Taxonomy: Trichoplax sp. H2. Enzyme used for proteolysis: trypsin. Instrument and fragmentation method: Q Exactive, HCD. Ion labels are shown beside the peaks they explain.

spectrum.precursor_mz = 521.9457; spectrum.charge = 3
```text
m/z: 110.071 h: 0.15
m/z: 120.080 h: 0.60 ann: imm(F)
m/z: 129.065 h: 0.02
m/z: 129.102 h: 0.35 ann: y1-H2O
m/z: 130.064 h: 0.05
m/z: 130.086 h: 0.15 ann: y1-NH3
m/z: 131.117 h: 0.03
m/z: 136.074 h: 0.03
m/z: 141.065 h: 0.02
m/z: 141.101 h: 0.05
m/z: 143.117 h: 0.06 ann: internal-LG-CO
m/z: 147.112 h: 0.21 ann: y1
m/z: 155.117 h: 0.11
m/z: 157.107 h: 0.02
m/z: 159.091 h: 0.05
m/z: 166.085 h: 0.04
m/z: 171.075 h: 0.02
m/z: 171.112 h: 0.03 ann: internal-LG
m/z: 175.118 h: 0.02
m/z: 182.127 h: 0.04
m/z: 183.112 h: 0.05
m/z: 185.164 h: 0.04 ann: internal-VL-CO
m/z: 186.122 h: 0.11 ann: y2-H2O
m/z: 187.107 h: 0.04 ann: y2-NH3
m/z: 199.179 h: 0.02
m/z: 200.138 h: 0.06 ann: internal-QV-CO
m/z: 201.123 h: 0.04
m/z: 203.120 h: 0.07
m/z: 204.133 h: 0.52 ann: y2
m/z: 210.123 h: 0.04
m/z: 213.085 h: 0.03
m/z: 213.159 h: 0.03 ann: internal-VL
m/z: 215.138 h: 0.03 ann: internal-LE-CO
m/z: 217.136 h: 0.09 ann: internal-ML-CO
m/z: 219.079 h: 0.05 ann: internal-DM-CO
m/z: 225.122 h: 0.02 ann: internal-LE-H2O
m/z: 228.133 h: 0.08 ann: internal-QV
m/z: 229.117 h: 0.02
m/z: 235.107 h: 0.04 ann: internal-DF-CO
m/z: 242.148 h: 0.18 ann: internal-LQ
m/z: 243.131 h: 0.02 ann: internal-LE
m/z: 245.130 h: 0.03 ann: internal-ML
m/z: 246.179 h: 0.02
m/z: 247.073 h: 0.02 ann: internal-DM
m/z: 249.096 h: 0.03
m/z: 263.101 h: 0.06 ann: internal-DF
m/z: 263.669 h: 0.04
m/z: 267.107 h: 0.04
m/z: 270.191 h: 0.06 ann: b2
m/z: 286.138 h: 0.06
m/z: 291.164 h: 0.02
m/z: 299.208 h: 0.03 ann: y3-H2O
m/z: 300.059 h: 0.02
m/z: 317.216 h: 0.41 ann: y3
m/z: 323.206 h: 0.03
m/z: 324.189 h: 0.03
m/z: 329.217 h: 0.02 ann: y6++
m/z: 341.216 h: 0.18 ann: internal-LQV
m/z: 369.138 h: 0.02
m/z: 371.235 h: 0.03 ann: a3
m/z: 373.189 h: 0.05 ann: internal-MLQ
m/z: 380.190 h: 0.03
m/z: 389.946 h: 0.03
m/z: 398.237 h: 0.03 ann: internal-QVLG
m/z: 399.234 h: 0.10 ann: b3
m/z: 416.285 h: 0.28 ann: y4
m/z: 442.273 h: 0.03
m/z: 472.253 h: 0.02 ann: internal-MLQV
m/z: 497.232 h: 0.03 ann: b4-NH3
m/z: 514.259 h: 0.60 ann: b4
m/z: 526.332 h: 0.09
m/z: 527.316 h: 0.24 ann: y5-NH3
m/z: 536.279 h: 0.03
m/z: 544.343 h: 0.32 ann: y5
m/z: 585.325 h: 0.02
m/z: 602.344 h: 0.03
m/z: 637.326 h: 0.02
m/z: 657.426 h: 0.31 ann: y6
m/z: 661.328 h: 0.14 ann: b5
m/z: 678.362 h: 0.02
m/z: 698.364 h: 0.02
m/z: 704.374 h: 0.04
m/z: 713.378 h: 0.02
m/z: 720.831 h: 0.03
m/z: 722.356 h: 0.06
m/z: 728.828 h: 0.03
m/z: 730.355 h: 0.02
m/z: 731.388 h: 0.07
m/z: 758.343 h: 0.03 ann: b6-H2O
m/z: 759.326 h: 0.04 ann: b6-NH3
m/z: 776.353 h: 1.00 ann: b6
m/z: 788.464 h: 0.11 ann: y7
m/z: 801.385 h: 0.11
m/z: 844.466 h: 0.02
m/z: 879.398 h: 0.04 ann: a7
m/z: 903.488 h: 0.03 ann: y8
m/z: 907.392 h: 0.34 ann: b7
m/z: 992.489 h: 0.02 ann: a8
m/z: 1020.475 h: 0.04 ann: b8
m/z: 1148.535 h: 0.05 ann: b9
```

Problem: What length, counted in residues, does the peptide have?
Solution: Residues: 13.

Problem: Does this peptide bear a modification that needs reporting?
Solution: No, none to report.

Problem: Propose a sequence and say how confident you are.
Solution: RLEDFDMLQVLGK
Match confidence: 99%

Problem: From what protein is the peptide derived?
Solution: non-specific serine/threonine protein kinase (TRIADDRAFT_51134, B3SCA2, Trichoplax adhaerens), residues 153 to 165.

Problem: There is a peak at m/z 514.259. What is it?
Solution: m/z 514.259 is identified as b4, representing the first 4 residues (RLED), charge 1+.

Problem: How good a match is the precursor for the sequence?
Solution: The calculated m/z is 521.9448, so the error is +1.7 ppm.